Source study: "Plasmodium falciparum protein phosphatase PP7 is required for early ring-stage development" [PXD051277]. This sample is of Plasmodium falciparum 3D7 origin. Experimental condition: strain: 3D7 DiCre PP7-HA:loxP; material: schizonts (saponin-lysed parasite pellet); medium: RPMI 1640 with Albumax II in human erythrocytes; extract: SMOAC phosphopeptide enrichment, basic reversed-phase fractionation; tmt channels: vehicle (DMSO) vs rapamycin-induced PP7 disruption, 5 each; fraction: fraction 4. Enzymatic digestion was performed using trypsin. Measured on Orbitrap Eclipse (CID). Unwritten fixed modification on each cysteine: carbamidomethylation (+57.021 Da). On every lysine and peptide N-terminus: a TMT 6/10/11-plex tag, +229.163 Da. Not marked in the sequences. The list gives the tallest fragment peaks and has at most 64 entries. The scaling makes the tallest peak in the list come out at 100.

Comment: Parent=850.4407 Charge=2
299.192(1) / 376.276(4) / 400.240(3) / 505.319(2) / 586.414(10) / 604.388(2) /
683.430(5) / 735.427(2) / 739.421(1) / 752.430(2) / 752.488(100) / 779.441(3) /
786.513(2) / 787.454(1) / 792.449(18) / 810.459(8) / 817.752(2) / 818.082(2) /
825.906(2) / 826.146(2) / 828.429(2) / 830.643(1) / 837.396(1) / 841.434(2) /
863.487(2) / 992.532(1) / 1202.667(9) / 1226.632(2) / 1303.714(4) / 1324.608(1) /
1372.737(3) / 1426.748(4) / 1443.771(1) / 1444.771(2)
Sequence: S(+79.97)TPLEQMVEK
ID confidence: firm
Modifications: phosphorylation on S1; Formula: C65[13C]8H125N14[15N]2O25PS; Mass error: -0.0 ppm; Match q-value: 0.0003; Species: Plasmodium falciparum; Order taken from the database: P3-L4
Assigned peaks: y1 376.276 | b2-H3PO4 400.240 | y2 505.319 | y3 604.388 | y4 735.427 | b5-H3PO4 739.421 | b5 837.396 | precursor-H2O++ 841.434 | y5 863.487 | y6 992.532 | y8 1202.667 | b9-H3PO4 1226.632 | y9 1303.714 | b9 1324.608